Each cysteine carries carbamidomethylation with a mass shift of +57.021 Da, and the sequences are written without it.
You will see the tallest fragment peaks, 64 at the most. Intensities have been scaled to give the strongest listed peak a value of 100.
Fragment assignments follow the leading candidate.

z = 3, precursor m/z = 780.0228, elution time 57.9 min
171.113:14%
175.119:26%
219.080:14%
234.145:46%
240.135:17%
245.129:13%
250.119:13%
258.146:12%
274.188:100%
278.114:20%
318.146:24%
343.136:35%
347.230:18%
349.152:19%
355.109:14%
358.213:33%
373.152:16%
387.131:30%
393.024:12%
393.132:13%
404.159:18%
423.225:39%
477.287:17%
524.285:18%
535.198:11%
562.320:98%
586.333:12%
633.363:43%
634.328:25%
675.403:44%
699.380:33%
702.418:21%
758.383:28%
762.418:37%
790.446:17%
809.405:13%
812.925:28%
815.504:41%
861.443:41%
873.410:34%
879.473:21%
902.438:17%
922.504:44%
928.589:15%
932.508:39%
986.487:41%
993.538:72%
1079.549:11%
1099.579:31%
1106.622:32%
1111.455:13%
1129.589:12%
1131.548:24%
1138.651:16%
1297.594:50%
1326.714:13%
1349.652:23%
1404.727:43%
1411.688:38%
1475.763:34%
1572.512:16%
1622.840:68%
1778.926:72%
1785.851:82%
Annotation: 234.145 is y(2)+ +SK, 347.230 is y(3)+ +L, 562.320 is y(6)+ +GSA, 675.403 is y(7)+ +I, 932.508 is y(9)+ +EQ, 1079.549 is y(10)+ +M[Oxidation], 1785.851 is y(16)+, 1129.589 is y(11)-CH4SO+, 404.159 is b(4)-H2O+, 535.198 is b(5)-H2O+
Best match: GNYSMPGYFQNM[Oxidation]EQIGSALSK, probability 90%
Calculated mass: 2337.0406 Da | Precursor mass error: +2.6 ppm | Cleavages seen: 7 of 20 | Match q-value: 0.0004 | Precursor neutral mass: 2337.047 Da | Order taken from the database: G1-M5, P6-N11, E13-Q14, G16-A18, S20-K21
Likely also present: NYALLIDGDNISPR (2+, m/z 780.91): 175.119 is y(1)+, 278.114 is b(2)+, 349.152 is b(3)+, 586.333 is y(5)+, 758.383 is y(7)+, 873.410 is y(8)+, 986.487 is y(9)+, 1099.579 is y(10)+

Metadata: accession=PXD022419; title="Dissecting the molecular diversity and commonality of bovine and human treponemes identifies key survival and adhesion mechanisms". The sample: organism: Treponema phagedenis; material: cell pellet. The proteins were cleaved with trypsin. Spectrometer: Q Exactive.